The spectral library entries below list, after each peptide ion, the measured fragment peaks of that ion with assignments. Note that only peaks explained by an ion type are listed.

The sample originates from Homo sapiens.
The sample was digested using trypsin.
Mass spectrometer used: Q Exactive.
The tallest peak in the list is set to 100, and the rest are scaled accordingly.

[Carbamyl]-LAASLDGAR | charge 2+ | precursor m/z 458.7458
129.103   6.84 <a1> / 157.097   10.02 <b1>
175.119   3.11 <y1> / 201.123   1.04 <SL internal>
228.135   11.38 <b2> / 230.114   1.20 <AAS internal>
299.171   3.00 <b3> / 301.152   1.02 <y6-NH3++>
303.178   25.54 <y3> / 401.177   3.00 <y4-NH3>
418.205   13.01 <y4> / 531.290   14.38 <y5>
618.321   64.01 <y6> / 689.358   98.78 <y7>
760.395   100.00 <y8>
Confidence: 0.90

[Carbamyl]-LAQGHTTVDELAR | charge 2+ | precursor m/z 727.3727
157.097   1.68 <b1> / 175.119   1.46 <y1>
228.134   1.85 <b2> / 359.241   2.60 <y3>
413.215   1.24 <b4> / 488.282   16.20 <y4>
512.264   10.46 <y9-H2O++> / 521.271   9.91 <y9++>
532.261   2.25 <b5-H2O> / 540.778   5.53 <y10-H2O++>
549.780   7.98 <y10++> / 595.798   3.27 <b11-H2O++>
596.292   5.30 <b11-NH3++> / 603.308   12.24 <y5>
604.801   15.06 <b11++> / 613.807   3.48 <y11++>
640.322   5.60 <b12++> / 649.327   13.94 <y12++>
702.378   7.64 <y6> / 718.363   9.34 <prec-H2O++>
803.427   46.14 <y7> / 886.460   8.87 <y8-H2O>
904.473   100.00 <y8> / 1023.522   8.81 <y9-H2O>
1041.531   32.89 <y9> / 1080.544   11.59 <y10-H2O>
1098.553   86.62 <y10> / 1226.601   15.06 <y11>
Confidence: 0.90